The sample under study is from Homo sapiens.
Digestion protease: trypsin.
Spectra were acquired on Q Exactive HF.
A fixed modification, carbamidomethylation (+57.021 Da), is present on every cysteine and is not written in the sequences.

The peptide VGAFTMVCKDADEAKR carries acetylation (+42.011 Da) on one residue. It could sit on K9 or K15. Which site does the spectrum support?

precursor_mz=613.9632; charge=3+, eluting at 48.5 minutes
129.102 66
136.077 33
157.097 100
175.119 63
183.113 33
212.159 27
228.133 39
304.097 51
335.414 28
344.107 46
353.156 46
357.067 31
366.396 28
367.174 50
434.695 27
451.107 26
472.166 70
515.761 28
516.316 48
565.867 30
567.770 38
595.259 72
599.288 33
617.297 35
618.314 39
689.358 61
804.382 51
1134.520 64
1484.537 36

With the modification at K9, the peptide reads VGAFTMVCK(ac)DADEAKR. Checked against y(5) at 618.314, y(6) at 689.358 and y(7) at 804.382: K9 fits, no fit for K15.

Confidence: confident
Peak assignments: a(2) = 129.10; b(2) = 157.10; y(1) = 175.12; b(3) = 228.13; y(9)++ = 567.77; y(10)++ = 617.30; y(5) = 618.31; y(6) = 689.36; y(7) = 804.38; y(9) = 1134.52